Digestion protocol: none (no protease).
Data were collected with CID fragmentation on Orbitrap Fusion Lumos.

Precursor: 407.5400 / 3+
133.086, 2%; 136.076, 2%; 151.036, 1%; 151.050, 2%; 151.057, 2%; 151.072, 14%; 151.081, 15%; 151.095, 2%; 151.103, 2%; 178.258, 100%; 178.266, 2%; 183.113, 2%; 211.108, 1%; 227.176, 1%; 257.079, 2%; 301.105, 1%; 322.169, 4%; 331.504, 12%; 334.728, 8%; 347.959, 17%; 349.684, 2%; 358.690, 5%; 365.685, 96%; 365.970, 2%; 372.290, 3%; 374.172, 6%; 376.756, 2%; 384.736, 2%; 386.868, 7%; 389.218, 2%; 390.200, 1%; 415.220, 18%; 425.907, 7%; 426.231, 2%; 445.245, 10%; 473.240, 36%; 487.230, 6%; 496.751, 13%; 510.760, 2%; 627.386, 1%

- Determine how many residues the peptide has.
  Its length is 10 residues.

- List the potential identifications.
  EVYVSRPSHF
P(correct): 99%

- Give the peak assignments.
  487.230 = y_4; 322.169 = y_5²⁺; 365.685 = y_6²⁺; 415.220 = y_7²⁺; 496.751 = y_8²⁺; 331.504 = y_8³⁺; 211.108 = b_2-H2O; 374.172 = b_3-H2O; 473.240 = b_4-H2O; 358.690 = b_6-H2O²⁺; 136.076 = imm Y